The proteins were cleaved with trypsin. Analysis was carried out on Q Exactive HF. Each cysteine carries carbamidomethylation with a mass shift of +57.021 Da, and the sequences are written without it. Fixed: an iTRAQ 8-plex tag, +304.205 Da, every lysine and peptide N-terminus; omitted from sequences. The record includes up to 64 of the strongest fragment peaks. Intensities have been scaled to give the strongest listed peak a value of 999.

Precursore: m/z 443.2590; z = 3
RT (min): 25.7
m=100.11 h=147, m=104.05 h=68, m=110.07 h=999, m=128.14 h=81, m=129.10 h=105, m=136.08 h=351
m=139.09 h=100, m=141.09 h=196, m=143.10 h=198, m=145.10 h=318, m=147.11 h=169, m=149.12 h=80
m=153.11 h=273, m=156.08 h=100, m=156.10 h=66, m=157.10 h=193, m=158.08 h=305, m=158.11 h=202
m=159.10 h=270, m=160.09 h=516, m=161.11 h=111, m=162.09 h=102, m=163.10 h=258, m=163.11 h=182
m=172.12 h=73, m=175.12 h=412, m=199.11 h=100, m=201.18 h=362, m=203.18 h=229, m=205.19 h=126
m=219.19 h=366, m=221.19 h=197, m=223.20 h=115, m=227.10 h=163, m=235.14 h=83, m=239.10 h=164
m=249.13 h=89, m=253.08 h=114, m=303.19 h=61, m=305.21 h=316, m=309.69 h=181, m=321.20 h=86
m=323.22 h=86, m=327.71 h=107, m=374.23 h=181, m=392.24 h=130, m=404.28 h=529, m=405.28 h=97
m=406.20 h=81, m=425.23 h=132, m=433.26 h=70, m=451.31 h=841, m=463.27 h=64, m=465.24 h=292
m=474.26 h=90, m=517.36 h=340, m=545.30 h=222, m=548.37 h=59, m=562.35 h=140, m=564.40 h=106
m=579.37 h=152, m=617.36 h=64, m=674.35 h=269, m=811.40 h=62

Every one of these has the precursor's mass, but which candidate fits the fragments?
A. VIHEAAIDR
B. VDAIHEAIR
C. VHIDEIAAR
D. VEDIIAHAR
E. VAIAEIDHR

A

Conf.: 99%
Fragment ions: imm. H (110.07); y(1) (175.12); cleaved tag (305.21); b(3) 2+ (327.71); b(4) 2+ (392.24); b(1) (404.28); y(7) 2+ (406.20); b(6) 2+ (463.27); y(4) (474.26); b(2) (517.36); y(5) (545.30); y(6) (674.35); y(7) (811.40)